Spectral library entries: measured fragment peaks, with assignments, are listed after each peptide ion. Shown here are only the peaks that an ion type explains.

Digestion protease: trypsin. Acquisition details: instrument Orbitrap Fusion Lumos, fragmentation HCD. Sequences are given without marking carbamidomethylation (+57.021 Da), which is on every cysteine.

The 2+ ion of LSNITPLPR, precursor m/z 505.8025
> 897.515 = 0.366 (y8)
> 810.481 = 0.443 (y7)
> 696.435 = 0.224 (y6)
> 583.356 = 1.000 (y5)
> 482.309 = 0.908 (y4)
> 315.168 = 0.220 (b3)
> 297.153 = 0.221 (b3-H2O)
> 255.144 = 0.165 (y2-NH3)
> 202.082 = 0.224 (SN internal)
> 201.124 = 0.157 (b2)
> 173.128 = 0.157 (a2)
P(correct): 0.99